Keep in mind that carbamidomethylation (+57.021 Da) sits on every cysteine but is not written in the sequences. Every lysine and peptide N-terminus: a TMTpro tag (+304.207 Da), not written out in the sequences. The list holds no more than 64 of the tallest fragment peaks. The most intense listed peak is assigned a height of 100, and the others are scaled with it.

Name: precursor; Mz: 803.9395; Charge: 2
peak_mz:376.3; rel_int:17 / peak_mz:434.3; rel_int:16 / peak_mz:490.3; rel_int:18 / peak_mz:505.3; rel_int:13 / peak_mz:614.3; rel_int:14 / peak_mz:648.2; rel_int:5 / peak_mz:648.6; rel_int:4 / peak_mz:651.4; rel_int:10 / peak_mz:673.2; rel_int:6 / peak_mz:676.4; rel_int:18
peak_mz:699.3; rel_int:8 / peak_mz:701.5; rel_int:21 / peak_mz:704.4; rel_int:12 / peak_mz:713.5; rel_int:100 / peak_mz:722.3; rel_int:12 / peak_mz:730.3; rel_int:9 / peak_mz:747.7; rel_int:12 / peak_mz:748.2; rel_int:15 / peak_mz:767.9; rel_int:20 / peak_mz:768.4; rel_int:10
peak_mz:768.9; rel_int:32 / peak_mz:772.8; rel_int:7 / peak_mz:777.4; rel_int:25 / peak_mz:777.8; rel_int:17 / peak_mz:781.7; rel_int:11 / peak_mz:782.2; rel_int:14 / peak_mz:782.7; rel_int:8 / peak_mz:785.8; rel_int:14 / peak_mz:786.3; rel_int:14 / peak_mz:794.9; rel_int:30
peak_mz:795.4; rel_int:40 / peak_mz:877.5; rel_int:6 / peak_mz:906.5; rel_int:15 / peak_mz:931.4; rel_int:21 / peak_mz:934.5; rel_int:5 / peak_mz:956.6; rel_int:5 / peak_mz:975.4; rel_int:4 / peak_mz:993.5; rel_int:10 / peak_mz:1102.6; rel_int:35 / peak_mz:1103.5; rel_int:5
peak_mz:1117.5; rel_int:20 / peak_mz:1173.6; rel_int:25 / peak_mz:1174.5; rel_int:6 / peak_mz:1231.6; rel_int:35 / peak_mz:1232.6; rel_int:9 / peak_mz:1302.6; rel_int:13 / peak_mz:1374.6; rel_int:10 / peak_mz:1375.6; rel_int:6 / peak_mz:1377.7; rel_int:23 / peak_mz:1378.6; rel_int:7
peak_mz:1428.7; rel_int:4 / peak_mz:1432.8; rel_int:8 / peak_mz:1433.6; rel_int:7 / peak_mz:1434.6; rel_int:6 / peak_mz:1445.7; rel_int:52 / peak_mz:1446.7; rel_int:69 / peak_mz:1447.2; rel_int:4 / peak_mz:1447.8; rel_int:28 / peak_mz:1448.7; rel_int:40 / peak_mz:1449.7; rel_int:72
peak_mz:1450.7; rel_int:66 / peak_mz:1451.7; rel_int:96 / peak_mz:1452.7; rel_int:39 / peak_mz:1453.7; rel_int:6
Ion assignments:
y5: 651.4
y7: 877.5
y8: 934.5
y10: 1102.6
y11: 1173.6
b1: 434.3
b2: 505.3
b4: 673.2
b5: 730.3
b7: 956.6
b11: 1432.8
parent-H2O++: 795.4
y10 iso1: 1103.5
y11 iso1: 1174.5
b11 iso1: 1433.6
Matches:
1. EAPAGPEYVTLR: 90%
Monoisotopic mass: 1605.8687 Da; Precursor mass error: -2.7 ppm; Intensity explained: 15%; Bond coverage: 6 of 11; Protein match: Multifunctional 2-oxoglutarate metabolism enzyme (KY5_5413c, A0A291QFE9); Organism: Streptomyces formicae

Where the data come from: The sample was obtained from Streptomyces formicae. The sample: material: whole-cell biomass; medium: SFM agar; time: 5 days growth. The peptides come from proteins digested with trypsin. MS2 spectra: CID, acquired on Orbitrap Eclipse. Expect fragment mass errors of up to 0.5 m/z.